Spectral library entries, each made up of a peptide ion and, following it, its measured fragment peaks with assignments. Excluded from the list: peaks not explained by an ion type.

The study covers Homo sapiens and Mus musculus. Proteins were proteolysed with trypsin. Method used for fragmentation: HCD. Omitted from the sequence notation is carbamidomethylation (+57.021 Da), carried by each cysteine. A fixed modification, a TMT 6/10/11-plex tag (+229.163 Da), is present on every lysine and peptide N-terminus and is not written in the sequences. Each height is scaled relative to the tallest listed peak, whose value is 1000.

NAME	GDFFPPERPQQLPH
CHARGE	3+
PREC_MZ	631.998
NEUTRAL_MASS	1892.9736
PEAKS
1) 110.071 121 (imm(H))
2) 120.081 182 (imm(F))
3) 156.076 484 (y1)
4) 226.118 44 (int. PQ)
5) 230.170 135 (intact tag)
6) 235.119 547 (y2-H2O)
7) 253.129 579 (y2)
8) 354.177 52 (int. PQQ)
9) 402.218 337 (b2)
10) 521.291 133 (a3)
11) 549.286 459 (b3)
12) 588.304 101 (b8 2+)
13) 626.328 86 (precursor-NH3 3+)
14) 668.358 187 (a4)
15) 696.353 603 (b4)
16) 700.859 213 (b10 2+)
17) 736.375 78 (int. PERPQQ)
18) 764.889 1000 (b11 2+)
19) 821.433 363 (b12 2+)
20) 869.965 101 (b13 2+)
21) 1019.500 40 (b7)
22) 1101.574 85 (y9)
23) 1158.575 49 (b8-NH3)
24) 1198.628 76 (y10)
//
Estimated probability: 99%

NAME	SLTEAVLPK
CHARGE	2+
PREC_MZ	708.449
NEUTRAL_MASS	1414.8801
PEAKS
1) 230.170 553 (intact tag)
2) 289.207 62 (a1)
3) 302.134 41 (int. TEA)
4) 317.202 270 (b1)
5) 376.276 261 (y1)
6) 401.204 18 (int. TEAV)
7) 402.291 76 (a2)
8) 412.275 25 (b2-H2O)
9) 415.218 19 (int. LTEA)
10) 430.286 149 (b2)
11) 473.329 1000 (y2)
12) 503.339 33 (a3)
13) 513.323 18 (b3-H2O)
14) 531.334 115 (b3)
15) 568.401 19 (y3-H2O)
16) 586.413 217 (y3)
17) 632.381 59 (a4)
18) 642.367 38 (b4-H2O)
19) 660.377 303 (b4)
20) 685.479 68 (y4)
21) 699.440 61 (precursor-H2O 2+)
22) 703.419 69 (a5)
23) 731.414 502 (b5)
24) 756.518 74 (y5)
25) 802.487 60 (a6)
26) 812.470 18 (b6-H2O)
27) 830.482 455 (b6)
28) 885.558 36 (y6)
29) 915.572 20 (a7)
30) 925.556 14 (b7-H2O)
31) 943.566 261 (b7)
32) 986.606 56 (y7)
33) 1099.700 16 (y8)
//
Estimated probability: 99%

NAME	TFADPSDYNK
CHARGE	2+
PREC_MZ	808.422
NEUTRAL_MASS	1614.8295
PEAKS
1) 230.170 996 (intact tag)
2) 282.108 18 (int. DPS-H2O)
3) 300.119 61 (int. DPS)
4) 303.223 169 (a1)
5) 331.218 355 (b1)
6) 376.275 228 (y1)
7) 415.145 15 (int. DPSD)
8) 450.291 106 (a2)
9) 460.275 39 (b2-H2O)
10) 463.181 21 (int. PSDY)
11) 473.292 36 (y2-NH3)
12) 478.286 236 (b2)
13) 490.318 155 (y2)
14) 521.328 71 (a3)
15) 549.322 169 (b3)
16) 577.224 23 (int. PSDYN)
17) 646.338 31 (b4-H2O)
18) 653.381 342 (y3)
19) 664.349 1000 (b4)
20) 768.407 68 (y4)
21) 799.407 25 (precursor-H2O 2+)
22) 848.431 15 (b6)
23) 855.438 49 (y5)
24) 934.479 38 (y6-H2O)
25) 935.465 34 (y6-NH3)
26) 952.490 578 (y6)
27) 963.459 118 (b7)
28) 1067.515 48 (y7)
29) 1126.521 21 (b8)
30) 1138.556 29 (y8)
31) 1240.563 17 (b9)
32) 1241.557 18 (b9 isotope)
33) 1285.620 29 (y9)
//
Estimated probability: 99%